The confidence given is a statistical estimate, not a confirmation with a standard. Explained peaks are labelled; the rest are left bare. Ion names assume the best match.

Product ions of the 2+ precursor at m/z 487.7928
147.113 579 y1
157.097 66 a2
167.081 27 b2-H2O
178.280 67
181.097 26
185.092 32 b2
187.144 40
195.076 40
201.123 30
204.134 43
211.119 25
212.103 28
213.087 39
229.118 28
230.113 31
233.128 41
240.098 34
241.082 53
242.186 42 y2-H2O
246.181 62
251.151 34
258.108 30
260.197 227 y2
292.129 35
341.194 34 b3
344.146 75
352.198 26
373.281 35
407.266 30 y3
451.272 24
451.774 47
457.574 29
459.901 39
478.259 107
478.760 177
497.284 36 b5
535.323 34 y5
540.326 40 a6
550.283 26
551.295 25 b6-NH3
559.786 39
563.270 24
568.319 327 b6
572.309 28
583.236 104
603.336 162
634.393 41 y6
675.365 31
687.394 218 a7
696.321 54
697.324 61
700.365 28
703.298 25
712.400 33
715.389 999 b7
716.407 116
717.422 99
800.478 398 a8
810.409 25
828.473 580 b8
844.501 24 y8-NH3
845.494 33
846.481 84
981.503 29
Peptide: (ac)-AARVGAFLK
P(correct): 99%
Could also be: nothing close
Modifications: acetylation on the N-terminus | Elemental formula: C45H75N13O11 | Mass error: +0.2 ppm | Intensity explained: 63% | Bond coverage: 7 of 8 | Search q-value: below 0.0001 | Protein: NADH dehydrogenase [ubiquinone] 1 alpha subcomplex subunit 3 (NDUFA3, O95167) | Position in protein: 2-10 | Precursor neutral mass: 973.571 Da

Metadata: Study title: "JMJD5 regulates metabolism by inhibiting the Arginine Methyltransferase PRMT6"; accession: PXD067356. The study's record names Homo sapiens and Mus musculus. Experimental condition: genotype: JMJD5 wild type. The protein sample was treated with trypsin for digestion. Instrument and fragmentation method: Orbitrap Fusion Lumos, HCD.